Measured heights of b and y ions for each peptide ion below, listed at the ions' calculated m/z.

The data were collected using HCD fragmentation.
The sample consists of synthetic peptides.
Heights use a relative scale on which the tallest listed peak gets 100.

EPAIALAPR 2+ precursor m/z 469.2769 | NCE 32
- mz: 175.12 | y: 5 | label: y1
- mz: 227.10 | y: 1 | label: b2
- mz: 272.17 | y: 11 | label: y2
- mz: 298.14 | y: 2 | label: b3
- mz: 343.21 | y: 22 | label: y3
- mz: 404.76 | y: 2 | label: y8^2+
- mz: 456.29 | y: 42 | label: y4
- mz: 527.33 | y: 100 | label: y5
- mz: 640.41 | y: 13 | label: y6
- mz: 711.45 | y: 19 | label: y7

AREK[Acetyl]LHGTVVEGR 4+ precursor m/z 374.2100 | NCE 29
- mz: 175.12 | y: 16 | label: y1
- mz: 230.63 | y: 4 | label: y4^2+
- mz: 232.14 | y: 41 | label: y2
- mz: 357.19 | y: 2 | label: b3
- mz: 361.18 | y: 100 | label: y3
- mz: 389.22 | y: 36 | label: b6^2+
- mz: 417.73 | y: 49 | label: b7^2+
- mz: 460.25 | y: 20 | label: y4
- mz: 468.26 | y: 87 | label: b8^2+
- mz: 517.79 | y: 23 | label: b9^2+
- mz: 527.29 | y: 4 | label: b4
- mz: 640.38 | y: 16 | label: b5
- mz: 777.44 | y: 6 | label: b6

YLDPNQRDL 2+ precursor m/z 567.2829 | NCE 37
- mz: 277.15 | y: 7 | label: b2
- mz: 371.70 | y: 7 | label: y6^2+
- mz: 392.18 | y: 3 | label: b3
- mz: 403.23 | y: 2 | label: y3
- mz: 531.29 | y: 6 | label: y4
- mz: 645.33 | y: 11 | label: y5
- mz: 742.38 | y: 100 | label: y6
- mz: 857.41 | y: 16 | label: y7
- mz: 970.50 | y: 3 | label: y8

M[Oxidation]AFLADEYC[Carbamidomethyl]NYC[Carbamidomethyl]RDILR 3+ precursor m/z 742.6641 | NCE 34
- mz: 175.12 | y: 48 | label: y1
- mz: 219.08 | y: 67 | label: b2
- mz: 288.20 | y: 6 | label: y2
- mz: 366.15 | y: 67 | label: b3
- mz: 401.29 | y: 39 | label: y3
- mz: 479.23 | y: 2 | label: b4
- mz: 516.31 | y: 8 | label: y4
- mz: 550.27 | y: 1 | label: b5
- mz: 555.28 | y: 3 | label: y8^2+
- mz: 635.29 | y: 7 | label: y9^2+
- mz: 672.42 | y: 2 | label: y5
- mz: 716.83 | y: 27 | label: y10^2+
- mz: 781.35 | y: 66 | label: y11^2+
- mz: 832.45 | y: 2 | label: y6
- mz: 838.86 | y: 44 | label: y12^2+
- mz: 874.38 | y: 100 | label: y13^2+
- mz: 930.92 | y: 75 | label: y14^2+
- mz: 1004.46 | y: 58 | label: y15^2+
- mz: 1039.97 | y: 16 | label: y16^2+